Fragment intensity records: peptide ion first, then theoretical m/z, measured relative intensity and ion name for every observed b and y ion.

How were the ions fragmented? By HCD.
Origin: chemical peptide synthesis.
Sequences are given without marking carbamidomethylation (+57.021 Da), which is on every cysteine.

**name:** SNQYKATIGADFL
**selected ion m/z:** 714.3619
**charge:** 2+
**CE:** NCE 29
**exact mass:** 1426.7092
M/Z	rel. int. [%]	ion
132.102	15	y1
202.082	38	b2
279.170	97	y2
330.141	44	b3
394.197	9	y3
397.196	3	b7^2+
482.248	7	b9^2+
493.204	28	b4
517.767	6	b10^2+
522.256	7	y5
575.280	30	b11^2+
621.299	7	b5
635.340	9	y6
648.815	3	b12^2+
692.336	26	b6
736.388	3	y7
793.384	32	b7
807.425	2	y8
906.468	35	b8
935.520	14	y9
963.489	9	b9
1034.526	12	b10
1098.583	15	y10
1149.553	100	b11
1226.642	4	y11
1296.622	5	b12
//

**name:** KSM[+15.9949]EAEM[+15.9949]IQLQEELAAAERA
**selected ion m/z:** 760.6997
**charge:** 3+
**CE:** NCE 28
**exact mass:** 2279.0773
M/Z	rel. int. [%]	ion
246.156	18	y2
375.199	14	y3
420.167	45	b7^2+
446.236	45	y4
476.709	16	b8^2+
517.273	73	y5
540.739	24	b9^2+
544.273	11	y10^2+
563.249	14	b5
588.310	100	y6
597.281	24	b10^2+
692.292	15	b6
701.394	56	y7
725.831	20	b12^2+
830.437	48	y8
839.327	56	b7
952.411	38	b8
959.479	64	y9
1080.470	37	b9
1087.538	44	y10
1193.554	13	b10
1200.622	15	y11
//

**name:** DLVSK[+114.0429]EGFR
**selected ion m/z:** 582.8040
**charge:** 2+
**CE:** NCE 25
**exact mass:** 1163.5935
M/Z	rel. int. [%]	ion
175.119	4	y1
229.118	54	b2
322.187	3	y2
328.187	18	b3
329.182	1	b5^2+
375.698	2	y5^2+
379.209	11	y3
415.219	3	b4
419.214	15	y6^2+
468.749	55	y7^2+
508.251	17	y4
525.291	6	y8^2+
657.357	3	b5
750.389	15	y5
786.399	3	b6
837.421	100	y6
843.421	1	b7
936.490	37	y7
990.489	2	b8
//

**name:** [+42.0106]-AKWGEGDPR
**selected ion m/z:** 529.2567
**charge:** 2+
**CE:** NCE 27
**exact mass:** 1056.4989
M/Z	rel. int. [%]	ion
175.119	2	y1
242.150	3	b2
272.172	100	y2
428.229	5	b3
444.220	1	y4
472.733	2	y8^2+
614.293	1	b5
630.284	9	y6
786.342	43	b7
816.363	10	y7
//

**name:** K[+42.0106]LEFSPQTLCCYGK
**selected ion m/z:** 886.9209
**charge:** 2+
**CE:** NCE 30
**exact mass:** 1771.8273
M/Z	rel. int. [%]	ion
147.113	2	y1
204.134	8	y2
284.197	59	b2
367.198	7	y3
413.239	56	b3
527.228	14	y4
560.308	9	b4
563.755	7	y9^2+
607.271	3	y10^2+
647.340	9	b5
687.259	31	y5
800.343	13	y6
901.391	19	y7
1029.449	4	y8
1126.502	100	y9
1213.534	51	y10
1360.602	33	y11
1489.645	34	y12
1602.729	4	y13
//

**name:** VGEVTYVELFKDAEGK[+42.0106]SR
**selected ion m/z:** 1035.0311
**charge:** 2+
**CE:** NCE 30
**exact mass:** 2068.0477
M/Z	rel. int. [%]	ion
157.097	12	b2
175.119	8	y1
262.151	8	y2
286.140	81	b3
385.208	20	b4
432.257	3	y3
486.256	14	b5
489.278	38	y4
618.321	15	y5
649.319	41	b6
661.341	7	y11^2+
689.358	59	y6
710.875	11	y12^2+
748.388	15	b7
792.407	20	y13^2+
804.385	62	y7
842.931	40	y14^2+
877.430	15	b8
892.465	25	y15^2+
932.480	68	y8
956.986	6	y16^2+
985.497	14	y17^2+
990.514	11	b9
1079.548	96	y9
1137.583	3	b10
1192.632	60	y10
1321.675	100	y11
1380.705	7	b12
1420.743	53	y12
1580.784	2	b14
1583.806	29	y13
1684.854	21	y14
//

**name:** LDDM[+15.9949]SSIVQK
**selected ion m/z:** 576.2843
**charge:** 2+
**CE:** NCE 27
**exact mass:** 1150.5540
M/Z	rel. int. [%]	ion
147.113	65	y1
229.118	100	b2
275.171	71	y2
344.145	51	b3
374.240	72	y3
404.715	12	y7^2+
462.229	62	y8^2+
487.324	19	y4
491.181	22	b4
519.742	22	y9^2+
574.356	41	y5
578.213	7	b5
661.388	80	y6
665.245	8	b6
778.329	9	b7
808.423	23	y7
877.397	7	b8
923.450	73	y8
1005.456	5	b9
1038.477	65	y9
//

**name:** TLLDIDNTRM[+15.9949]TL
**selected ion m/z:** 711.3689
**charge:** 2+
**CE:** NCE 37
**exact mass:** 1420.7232
M/Z	rel. int. [%]	ion
132.102	1	y1
215.139	100	b2
233.150	3	y2
328.223	6	b3
380.185	1	y3
443.250	15	b4
536.286	4	y4
637.334	6	y5
751.377	16	y6
866.404	26	y7
979.488	15	y8
1042.553	1	b9
1094.515	21	y9
1189.588	2	b10
1207.599	13	y10
//

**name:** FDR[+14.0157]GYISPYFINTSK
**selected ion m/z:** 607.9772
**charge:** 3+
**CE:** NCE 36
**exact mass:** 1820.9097
M/Z	rel. int. [%]	ion
147.113	11	y1
234.145	21	y2
335.193	23	y3
427.214	4	b7^2+
433.219	5	b3
449.235	53	y4
475.740	16	b8^2+
485.256	18	y8^2+
490.241	5	b4
562.320	51	y5
653.304	66	b5
709.388	100	y6
766.388	39	b6
853.420	59	b7
872.451	54	y7
969.504	43	y8
1056.536	5	y9
1113.536	11	b9
//

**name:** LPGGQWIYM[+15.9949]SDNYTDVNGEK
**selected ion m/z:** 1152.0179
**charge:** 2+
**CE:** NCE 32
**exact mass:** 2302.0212
M/Z	rel. int. [%]	ion
147.113	31	y1
211.144	19	b2
325.187	6	b4
333.177	50	y3
447.220	94	y4
453.246	38	b5
546.288	62	y5
639.325	100	b6
661.315	56	y6
752.409	44	b7
762.363	44	y7
915.472	12	b8
925.426	12	y8
1039.469	38	y9
1154.496	12	y10
1241.528	31	y11
1388.563	12	y12
1551.627	25	y13
1664.711	6	y14
//

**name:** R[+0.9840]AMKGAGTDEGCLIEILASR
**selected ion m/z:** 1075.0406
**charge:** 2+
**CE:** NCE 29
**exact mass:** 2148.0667
M/Z	rel. int. [%]	ion
175.119	9	y1
229.130	7	b2
262.151	9	y2
333.188	22	y3
360.170	18	b3
446.272	26	y4
559.356	27	y5
688.399	39	y6
801.483	5	y7
895.459	52	y17^2+
914.567	7	y8
960.979	43	y18^2+
987.985	7	b19^2+
996.498	100	y19^2+
1131.619	30	y10
1260.662	36	y11
1375.689	17	y12
1476.736	8	y13
1533.758	40	y14
1604.795	17	y15
1661.816	62	y16
//

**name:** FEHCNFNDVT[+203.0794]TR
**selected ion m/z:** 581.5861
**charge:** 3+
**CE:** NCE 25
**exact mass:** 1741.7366
M/Z	rel. int. [%]	ion
414.177	55	b3
532.698	24	b8^2+
574.208	29	b4
580.294	100	y3
679.362	21	y4
794.389	61	y5
908.432	21	y6
1064.389	72	b8
//

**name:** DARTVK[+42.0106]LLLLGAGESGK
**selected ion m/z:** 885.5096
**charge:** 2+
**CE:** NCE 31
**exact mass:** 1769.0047
M/Z	rel. int. [%]	ion
147.113	25	y1
204.134	38	y2
291.166	85	y3
343.172	7	b3
420.209	6	y4
470.285	38	b8^2+
477.230	46	y5
526.827	28	b9^2+
548.267	29	y6
605.289	87	y7
713.394	12	b6
718.373	43	y8
826.478	29	b7
827.996	100	y16^2+
831.457	32	y9
939.562	47	b8
944.541	12	y10
1052.646	67	b9
1057.625	12	y11
1165.730	84	b10
1222.752	38	b11
1293.789	35	b12
1350.810	9	b13
1479.853	39	b14
1566.885	8	b15
//

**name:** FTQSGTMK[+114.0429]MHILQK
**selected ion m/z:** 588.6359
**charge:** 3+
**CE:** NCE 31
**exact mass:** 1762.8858
M/Z	rel. int. [%]	ion
147.113	30	y1
249.123	43	b2
275.171	20	y2
385.223	5	y6^2+
388.255	27	y3
501.340	17	y4
506.292	11	y7^2+
571.812	18	y8^2+
622.336	11	y9^2+
638.398	19	y5
650.847	32	y10^2+
694.363	100	y11^2+
758.392	25	y12^2+
769.439	24	y6
808.916	23	y13^2+
809.397	25	b13^2+
1011.577	13	y7
1142.617	6	y8
1387.719	5	y11
//